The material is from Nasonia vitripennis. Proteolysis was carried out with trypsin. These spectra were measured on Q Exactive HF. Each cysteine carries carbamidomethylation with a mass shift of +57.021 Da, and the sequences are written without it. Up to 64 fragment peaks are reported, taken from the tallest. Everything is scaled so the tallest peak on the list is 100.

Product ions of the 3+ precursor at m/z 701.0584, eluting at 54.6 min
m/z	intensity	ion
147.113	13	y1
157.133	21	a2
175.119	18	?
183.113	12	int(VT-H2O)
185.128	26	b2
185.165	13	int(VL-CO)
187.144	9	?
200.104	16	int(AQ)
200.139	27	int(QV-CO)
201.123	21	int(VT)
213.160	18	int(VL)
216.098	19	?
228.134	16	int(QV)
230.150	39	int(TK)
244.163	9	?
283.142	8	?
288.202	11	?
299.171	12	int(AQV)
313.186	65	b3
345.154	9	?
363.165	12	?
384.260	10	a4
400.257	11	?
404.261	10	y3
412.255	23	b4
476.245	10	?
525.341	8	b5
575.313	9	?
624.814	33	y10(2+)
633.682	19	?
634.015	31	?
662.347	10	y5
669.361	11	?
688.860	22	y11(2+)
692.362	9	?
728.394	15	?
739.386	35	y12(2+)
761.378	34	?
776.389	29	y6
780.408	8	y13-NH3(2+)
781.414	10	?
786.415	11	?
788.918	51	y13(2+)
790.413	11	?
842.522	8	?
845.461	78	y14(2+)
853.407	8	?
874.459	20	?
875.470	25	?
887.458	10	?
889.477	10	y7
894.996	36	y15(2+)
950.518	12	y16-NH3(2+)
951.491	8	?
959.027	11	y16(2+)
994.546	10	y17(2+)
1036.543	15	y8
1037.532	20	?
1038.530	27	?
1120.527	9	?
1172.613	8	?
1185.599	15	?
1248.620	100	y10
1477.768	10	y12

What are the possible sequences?
#1 LAQVLVTKPDFLNEETRK [almost certain]
Apparently also in the isolation window: NTFYLGEVGNASK, 2+, precursor 700.35. Ions: b2 216.098, b3 363.165, y5 476.245, y6 575.313, y8 761.378, y9 874.459, y10 1037.532